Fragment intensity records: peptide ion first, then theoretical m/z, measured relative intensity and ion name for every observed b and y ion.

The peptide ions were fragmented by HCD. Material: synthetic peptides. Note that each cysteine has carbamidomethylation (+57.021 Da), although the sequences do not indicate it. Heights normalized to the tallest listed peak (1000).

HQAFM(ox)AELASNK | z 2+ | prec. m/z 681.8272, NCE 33
1) 147.113 284 (y1)
2) 261.156 356 (y2)
3) 266.125 1000 (b2)
4) 337.162 312 (b3)
5) 348.188 443 (y3)
6) 416.176 139 (b7^2)
7) 419.225 355 (y4)
8) 472.718 65 (b8^2)
9) 484.230 181 (b4)
10) 532.309 288 (y5)
11) 631.266 177 (b5)
12) 661.352 173 (y6)
13) 702.303 193 (b6)
14) 732.389 195 (y7)
15) 831.345 385 (b7)
16) 879.424 79 (y8)
17) 944.429 171 (b8)
18) 1015.467 112 (b9)
19) 1026.492 165 (y9)
20) 1097.530 450 (y10)
21) 1102.499 63 (b10)
22) 1225.588 129 (y11)

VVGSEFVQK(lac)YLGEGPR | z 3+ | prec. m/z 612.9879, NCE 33
1) 175.119 104 (y1)
2) 199.144 167 (b2)
3) 256.166 29 (b3)
4) 272.172 33 (y2)
5) 314.674 25 (y6^2)
6) 329.193 300 (y3)
7) 343.198 28 (b4)
8) 458.236 95 (y4)
9) 472.240 31 (b5)
10) 496.264 13 (y8^2)
11) 515.257 1000 (y5)
12) 523.779 37 (b9^2)
13) 560.293 13 (y9^2)
14) 619.309 176 (b6)
15) 628.341 661 (y6)
16) 718.377 92 (b7)
17) 791.399 734 (y13^2)
18) 791.405 734 (y7)
19) 846.436 101 (b8)
20) 991.521 404 (y8)
21) 1046.552 76 (b9)
22) 1119.579 267 (y9)
23) 1218.648 80 (y10)
24) 1365.716 34 (y11)

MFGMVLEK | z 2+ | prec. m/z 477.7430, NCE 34
1) 147.113 449 (y1)
2) 276.155 339 (y2)
3) 279.116 112 (b2)
4) 336.138 381 (b3)
5) 389.239 600 (y3)
6) 488.308 241 (y4)
7) 619.348 87 (y5)
8) 676.370 1000 (y6)
9) 823.438 559 (y7)

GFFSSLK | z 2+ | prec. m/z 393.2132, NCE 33
1) 147.113 898 (y1)
2) 205.097 204 (b2)
3) 260.197 369 (y2)
4) 347.229 416 (y3)
5) 352.166 18 (b3)
6) 434.261 730 (y4)
7) 581.329 1000 (y5)

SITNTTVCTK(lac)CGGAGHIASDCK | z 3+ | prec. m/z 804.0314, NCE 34
1) 147.113 161 (y1)
2) 201.123 1000 (b2)
3) 302.171 361 (b3)
4) 416.214 59 (b4)
5) 422.170 41 (y3)
6) 887.404 180 (y8)
7) 1015.463 165 (y10)
8) 1072.484 197 (y11)
9) 1162.027 48 (y21^2)

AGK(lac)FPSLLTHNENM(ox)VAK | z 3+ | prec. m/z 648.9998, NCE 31
1) 129.066 64 (b2)
2) 147.113 121 (y1)
3) 218.150 154 (y2)
4) 317.218 48 (y3)
5) 329.182 1000 (b3)
6) 354.173 1 (y6^2)
7) 464.254 20 (y4)
8) 476.250 52 (b4)
9) 479.724 14 (y8^2)
10) 530.248 29 (y9^2)
11) 573.303 13 (b5)
12) 578.297 46 (y5)
13) 586.790 34 (y10^2)
14) 643.332 52 (y11^2)
15) 660.335 24 (b6)
16) 686.848 87 (y12^2)
17) 707.339 25 (y6)
18) 735.375 744 (y13^2)
19) 773.419 8 (b7)
20) 808.909 255 (y14^2)
21) 814.891 19 (b14^2)
22) 821.382 78 (y7)
23) 908.967 12 (y15^2)
24) 937.477 26 (y16^2)
25) 958.441 143 (y8)
26) 1059.489 112 (y9)
27) 1124.610 3 (b10)
28) 1172.573 43 (y10)
29) 1285.657 6 (y11)
30) 1372.689 19 (y12)
31) 1469.742 2 (y13)

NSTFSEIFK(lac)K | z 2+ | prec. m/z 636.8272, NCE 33
1) 147.113 279 (y1)
2) 202.082 504 (b2)
3) 303.130 89 (b3)
4) 347.229 689 (y2)
5) 485.766 21 (y7^2)
6) 494.297 740 (y3)
7) 607.381 406 (y4)
8) 736.424 275 (y5)
9) 823.456 1000 (y6)
10) 926.425 49 (b8)
11) 970.524 886 (y7)
12) 1071.572 506 (y8)
13) 1158.604 59 (y9)

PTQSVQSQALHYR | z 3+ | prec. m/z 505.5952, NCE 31
1) 175.119 1000 (y1)
2) 199.108 216 (b2)
3) 238.124 188 (y3^2)
4) 294.666 90 (y4^2)
5) 330.185 41 (y5^2)
6) 338.182 240 (y2)
7) 394.214 8 (y6^2)
8) 414.198 228 (b4)
9) 437.730 124 (y7^2)
10) 475.241 531 (y3)
11) 501.759 45 (y8^2)
12) 551.294 69 (y9^2)
13) 588.325 238 (y4)
14) 594.810 197 (y10^2)
15) 641.325 104 (b6)
16) 658.839 119 (y11^2)
17) 659.362 495 (y5)
18) 709.363 182 (y12^2)
19) 728.357 21 (b7)
20) 787.421 143 (y6)
21) 874.453 368 (y7)
22) 927.453 42 (b9)
23) 1002.512 218 (y8)
24) 1101.580 72 (y9)
25) 1188.612 105 (y10)

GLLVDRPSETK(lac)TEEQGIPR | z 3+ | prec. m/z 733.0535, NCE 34
1) 171.113 220 (b2)
2) 175.119 257 (y1)
3) 272.172 538 (y2)
4) 284.197 243 (b3)
5) 385.256 54 (y3)
6) 442.277 258 (y4)
7) 534.788 30 (b10^2)
8) 570.336 219 (y5)
9) 634.846 38 (b11^2)
10) 654.393 74 (b6)
11) 699.378 231 (y6)
12) 723.857 1000 (y12^2)
13) 828.421 255 (y7)
14) 850.434 352 (y14^2)
15) 907.948 417 (y15^2)
16) 929.469 516 (y8)
17) 957.482 591 (y16^2)
18) 967.521 129 (b9)
19) 1014.024 559 (y17^2)
20) 1068.568 286 (b10)
21) 1070.566 35 (y18^2)
22) 1129.585 50 (y9)
23) 1230.632 45 (y10)
24) 1268.684 100 (b11)
25) 1543.760 45 (y13)